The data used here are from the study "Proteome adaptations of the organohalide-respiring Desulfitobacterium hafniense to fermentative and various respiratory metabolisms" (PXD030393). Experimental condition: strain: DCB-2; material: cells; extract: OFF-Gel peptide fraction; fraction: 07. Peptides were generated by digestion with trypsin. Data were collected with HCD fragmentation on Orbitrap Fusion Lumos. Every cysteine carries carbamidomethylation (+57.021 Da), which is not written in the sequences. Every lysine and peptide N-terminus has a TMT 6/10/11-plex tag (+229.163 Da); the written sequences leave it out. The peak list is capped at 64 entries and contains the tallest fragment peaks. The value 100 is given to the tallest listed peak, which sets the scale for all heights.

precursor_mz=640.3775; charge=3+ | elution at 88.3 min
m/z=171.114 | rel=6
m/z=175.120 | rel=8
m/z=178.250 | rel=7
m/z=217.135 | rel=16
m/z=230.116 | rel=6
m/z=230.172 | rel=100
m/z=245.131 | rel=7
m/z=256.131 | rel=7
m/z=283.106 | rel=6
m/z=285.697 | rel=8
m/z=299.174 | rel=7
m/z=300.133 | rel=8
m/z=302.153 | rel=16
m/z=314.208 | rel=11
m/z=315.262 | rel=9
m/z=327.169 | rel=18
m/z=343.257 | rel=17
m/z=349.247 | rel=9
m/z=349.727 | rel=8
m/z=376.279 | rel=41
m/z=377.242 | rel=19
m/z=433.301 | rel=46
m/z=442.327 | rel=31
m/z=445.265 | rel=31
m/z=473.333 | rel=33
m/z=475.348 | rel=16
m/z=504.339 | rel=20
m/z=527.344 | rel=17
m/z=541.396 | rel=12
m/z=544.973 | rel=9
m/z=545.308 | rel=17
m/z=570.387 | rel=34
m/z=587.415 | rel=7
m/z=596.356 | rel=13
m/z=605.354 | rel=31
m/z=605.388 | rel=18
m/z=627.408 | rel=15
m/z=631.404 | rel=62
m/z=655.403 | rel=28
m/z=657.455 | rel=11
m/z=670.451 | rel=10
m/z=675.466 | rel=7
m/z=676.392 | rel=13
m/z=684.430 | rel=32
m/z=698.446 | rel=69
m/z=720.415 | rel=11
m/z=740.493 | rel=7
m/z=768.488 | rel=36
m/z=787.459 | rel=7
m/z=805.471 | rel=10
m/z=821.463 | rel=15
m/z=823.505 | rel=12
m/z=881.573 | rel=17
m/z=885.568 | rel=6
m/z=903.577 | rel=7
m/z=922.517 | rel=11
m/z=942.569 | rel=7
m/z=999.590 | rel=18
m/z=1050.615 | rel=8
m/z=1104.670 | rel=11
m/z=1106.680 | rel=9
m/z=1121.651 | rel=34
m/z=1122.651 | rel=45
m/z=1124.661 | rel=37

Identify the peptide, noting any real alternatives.
- IVQQPFGVTDTAGK 99%

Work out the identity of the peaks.
376.279 y(1)
433.301 y(2)
504.339 y(3)
605.388 y(4)
720.415 y(5)
821.463 y(6)
343.257 b(1)
442.327 b(2)
570.387 b(3)
698.446 b(4)
942.569 b(6)
999.590 b(7)
315.262 a(1)
670.451 a(4)
230.116 TAG internal
302.153 PFG internal
230.172 whole tag